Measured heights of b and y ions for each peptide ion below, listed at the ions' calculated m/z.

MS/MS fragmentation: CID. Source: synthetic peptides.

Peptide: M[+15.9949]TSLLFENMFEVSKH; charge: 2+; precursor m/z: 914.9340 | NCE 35
284.1717: 3 <y2>
336.1224: 4 <b3>
371.2037: 20 <y3>
449.2065: 7 <b4>
470.2722: 13 <y4>
560.7582: 1 <y9(2+)>
562.2905: 9 <b5>
599.3148: 16 <y5>
634.2924: 3 <y10(2+)>
690.8345: 18 <y11(2+)>
709.3589: 5 <b6>
746.3832: 20 <y6>
747.3765: 13 <y12(2+)>
790.8925: 31 <y13(2+)>
837.3993: 8 <b14(2+)>
838.4015: 9 <b7>
841.4163: 8 <y14(2+)>
877.4236: 15 <y7>
952.4445: 2 <b8>
991.4666: 35 <y8>
1083.4850: 8 <b9>
1120.5092: 48 <y9>
1230.5533: 5 <b10>
1267.5776: 100 <y10>
1359.5959: 10 <b11>
1380.6616: 34 <y11>
1458.6643: 18 <b12>
1493.7457: 10 <y12>
1545.6964: 5 <b13>
1580.7777: 5 <y13>
1673.7914: 9 <b14>

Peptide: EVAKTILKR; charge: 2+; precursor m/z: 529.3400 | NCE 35
175.1190: 40 <y1>
214.6288: 2 <b4(2+)>
229.1183: 8 <b2>
300.1554: 24 <b3>
303.2139: 11 <y2>
315.7185: 2 <y5(2+)>
378.2367: 1 <b7(2+)>
379.7660: 14 <y6(2+)>
415.2845: 76 <y7(2+)>
416.2980: 25 <y3>
428.2504: 8 <b4>
442.2842: 5 <b8(2+)>
464.8188: 47 <y8(2+)>
630.4297: 100 <y5>
642.3821: 6 <b6>
755.4662: 7 <b7>
758.5247: 32 <y6>
829.5618: 28 <y7>
883.5612: 25 <b8>
928.6302: 25 <y8>

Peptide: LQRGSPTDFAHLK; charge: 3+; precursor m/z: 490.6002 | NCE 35
147.1128: 7 <y1>
199.6292: 19 <b3(2+)>
242.1499: 7 <b2>
260.1969: 19 <y2>
271.6559: 7 <b5(2+)>
308.1843: 44 <y5(2+)>
320.1823: 15 <b6(2+)>
365.6978: 26 <y6(2+)>
370.7061: 26 <b7(2+)>
397.2558: 22 <y3>
398.2510: 19 <b3>
416.2216: 4 <y7(2+)>
428.2196: 67 <b8(2+)>
455.2725: 11 <b4>
464.7480: 100 <y8(2+)>
468.2929: 74 <y4>
501.7538: 4 <b9(2+)>
537.2723: 7 <b10(2+)>
542.3045: 89 <b5>
605.8018: 59 <b11(2+)>
614.8253: 26 <y11(2+)>
615.3613: 96 <y5>
639.3573: 7 <b6>
662.3439: 37 <b12(2+)>
678.8546: 26 <y12(2+)>
730.3882: 96 <y6>
740.4050: 15 <b7>
831.4359: 22 <y7>
855.4319: 26 <b8>
928.4887: 7 <y8>

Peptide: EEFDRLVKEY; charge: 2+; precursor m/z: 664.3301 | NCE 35
259.0925: 2 <b2>
311.1237: 4 <y2>
404.2398: 4 <y6(2+)>
439.2187: 23 <y3>
445.2243: 2 <b7(2+)>
509.2718: 5 <b8(2+)>
521.1878: 2 <b4>
535.2875: 15 <y8(2+)>
538.2871: 4 <y4>
573.7931: 100 <b9(2+)>
599.8088: 8 <y9(2+)>
651.3712: 1 <y5>
677.2889: 2 <b5>
790.3730: 6 <b6>
807.4723: 12 <y6>
889.4414: 46 <b7>
922.4993: 3 <y7>
1017.5364: 34 <b8>
1069.5676: 4 <y8>

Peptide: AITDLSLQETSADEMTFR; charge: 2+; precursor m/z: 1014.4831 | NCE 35
322.1874: 7 <y2>
401.2031: 8 <b4>
423.2350: 28 <y3>
514.2871: 13 <b5>
554.2755: 35 <y4>
601.3192: 17 <b6>
657.7852: 2 <y11(2+)>
683.3181: 30 <y5>
714.4033: 18 <b7>
757.8432: 1 <y13(2+)>
798.3451: 84 <y6>
814.3853: 8 <y14(2+)>
842.4618: 29 <b8>
869.3822: 62 <y7>
871.8987: 5 <y15(2+)>
922.4225: 25 <y16(2+)>
956.4142: 94 <y8>
971.5044: 51 <b9>
978.9646: 2 <y17(2+)>
1057.4619: 100 <y9>
1072.5521: 37 <b10>
1159.5841: 13 <b11>
1186.5045: 94 <y10>
1230.6212: 19 <b12>
1314.5631: 92 <y11>
1345.6482: 17 <b13>
1427.6471: 41 <y12>
1474.6908: 20 <b14>
1514.6792: 50 <y13>
1605.7312: 23 <b15>
1627.7632: 5 <y14>
1706.7789: 11 <b16>
1742.7902: 3 <y15>
1853.8473: 8 <b17>

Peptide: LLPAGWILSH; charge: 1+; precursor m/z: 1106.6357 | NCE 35
356.1928: 2 <y3>
452.2867: 1 <b5>
469.2769: 5 <y4>
638.3661: 40 <b6>
655.3562: 3 <y5>
712.3777: 8 <y6>
751.4501: 39 <b7>
783.4148: 4 <y7>
864.5342: 28 <b8>
880.4676: 100 <y8>
951.5662: 24 <b9>
993.5516: 2 <y9>

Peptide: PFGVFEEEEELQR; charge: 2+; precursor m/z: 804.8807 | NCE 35
245.1284: 4 <b2>
302.1499: 13 <b3>
303.1775: 9 <y2>
401.2183: 17 <b4>
402.1983: 8 <y6(2+)>
416.2616: 12 <y3>
466.7196: 4 <y7(2+)>
531.2409: 4 <y8(2+)>
545.3042: 21 <y4>
548.2867: 12 <b5>
604.7751: 6 <y9(2+)>
654.3093: 8 <y10(2+)>
674.3468: 31 <y5>
677.3293: 17 <b6>
682.8201: 12 <y11(2+)>
756.3542: 17 <y12(2+)>
932.4319: 37 <y7>
935.4146: 10 <b8>
1061.4746: 40 <y8>
1064.4572: 14 <b9>
1193.4998: 9 <b10>
1208.5430: 100 <y9>
1306.5837: 4 <b11>
1307.6113: 11 <y10>
1364.6328: 38 <y11>
1434.6423: 8 <b12>
1511.7013: 2 <y12>